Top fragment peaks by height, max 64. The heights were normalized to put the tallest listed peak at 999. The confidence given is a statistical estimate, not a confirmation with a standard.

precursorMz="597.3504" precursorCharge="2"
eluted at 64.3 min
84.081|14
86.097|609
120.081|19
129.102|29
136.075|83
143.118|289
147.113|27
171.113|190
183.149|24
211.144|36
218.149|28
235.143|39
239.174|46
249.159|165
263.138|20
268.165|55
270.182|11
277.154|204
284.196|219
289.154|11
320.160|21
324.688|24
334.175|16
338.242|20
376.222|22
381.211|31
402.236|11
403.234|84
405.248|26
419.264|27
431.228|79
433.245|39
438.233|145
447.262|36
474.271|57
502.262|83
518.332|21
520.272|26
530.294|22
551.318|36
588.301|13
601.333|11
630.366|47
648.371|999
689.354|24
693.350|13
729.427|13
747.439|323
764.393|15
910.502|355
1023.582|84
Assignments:
m/z 84.081: imm K-NH3
m/z 86.097: imm L/I
m/z 129.102: y1-H2O
m/z 136.075: imm Y
m/z 143.118: a2
m/z 147.113: y1
m/z 171.113: b2
m/z 183.149: int PL-CO
m/z 211.144: int PL
m/z 218.149: y2
m/z 235.143: int YV-CO
m/z 249.159: int IY-CO
m/z 263.138: int YV
m/z 268.165: int PLG
m/z 277.154: int IY
m/z 284.196: b3
m/z 324.688: y6^2+
m/z 334.175: int LGY
m/z 376.222: int IYV
m/z 381.211: y3
m/z 419.264: a4
m/z 431.228: int PLGY
m/z 438.233: y4
m/z 447.262: b4
m/z 502.262: int PLGYA
m/z 551.318: y5
m/z 648.371: y6
m/z 747.439: y7
m/z 910.502: y8
m/z 1023.582: y9
Best candidate: GIIYVPLGYAK
Estimated probability: 0.99
Alternative assignments: -
Elemental formula: C59H92N12O14 | Theoretical neutral mass: 1192.6856 Da | Error: +0.5 ppm | Matched intensity: 89% | Cleavages seen: 9 of 10 | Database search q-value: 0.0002 | Taxon: Sordaria macrospora | Cleavage: one end was not made by the enzyme

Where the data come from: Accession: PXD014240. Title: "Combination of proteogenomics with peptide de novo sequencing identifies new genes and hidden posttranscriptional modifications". This one is from Sordaria macrospora. Experimental condition: strain: R19027 (wild type); genotype: wild type; genome: PRJNA391581; material: mycelium; time: 7 days; medium: BMM liquid medium; method: trypsin digestion, pH 8. Cleavage enzyme: trypsin.